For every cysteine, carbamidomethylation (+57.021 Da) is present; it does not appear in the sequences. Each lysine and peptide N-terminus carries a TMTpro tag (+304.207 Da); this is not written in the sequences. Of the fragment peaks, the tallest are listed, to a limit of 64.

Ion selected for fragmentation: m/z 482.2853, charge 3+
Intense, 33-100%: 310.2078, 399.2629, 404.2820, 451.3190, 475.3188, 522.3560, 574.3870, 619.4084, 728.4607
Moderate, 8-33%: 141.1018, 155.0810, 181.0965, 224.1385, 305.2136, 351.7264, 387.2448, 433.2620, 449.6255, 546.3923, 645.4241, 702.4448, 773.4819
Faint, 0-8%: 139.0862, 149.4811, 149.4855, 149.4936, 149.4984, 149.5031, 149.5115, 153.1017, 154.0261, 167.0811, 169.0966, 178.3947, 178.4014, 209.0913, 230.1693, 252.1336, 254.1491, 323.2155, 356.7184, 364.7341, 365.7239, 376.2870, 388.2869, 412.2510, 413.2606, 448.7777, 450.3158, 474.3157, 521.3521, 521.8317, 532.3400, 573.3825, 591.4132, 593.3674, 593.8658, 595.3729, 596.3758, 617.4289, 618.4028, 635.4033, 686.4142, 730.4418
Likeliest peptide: VAVAT[+79.9663]PAK - 99%
Modified residues: phosphorylation on T5; Elemental formula: C50[13C]14H112N11[15N]4O19P; Monoisotopic mass: 1443.8348 Da; Precursor error: -0.5 ppm; Share of listed intensity explained: 72%; Bond coverage: 7 of 7; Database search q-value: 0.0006; Organism: Homo sapiens; Neutral mass: 1443.834 Da; Stretches of unproven order: none
Peak annotations: internal PA-28 141.1018, internal PA 169.0966, tag ion 305.2136, y3^2 310.2078, y4-98^2 351.7264, a1 376.2870, y5-98^2 387.2448, b1 404.2820, precursor-98^3 449.6255, y1 451.3190, b2 475.3188, y2 522.3560, a3 546.3923, b3 574.3870, a4 617.4289, y3 619.4084, b4 645.4241, y4-98 702.4448, b5-98 728.4607, y5-98 773.4819

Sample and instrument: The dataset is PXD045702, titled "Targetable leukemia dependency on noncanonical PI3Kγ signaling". Sample source (organism): Homo sapiens. Recorded for this sample: extract: phosphopeptide enrichment (Fe-NTA). The proteins had been digested by trypsin. Instrument and fragmentation method: Orbitrap Fusion Lumos, HCD.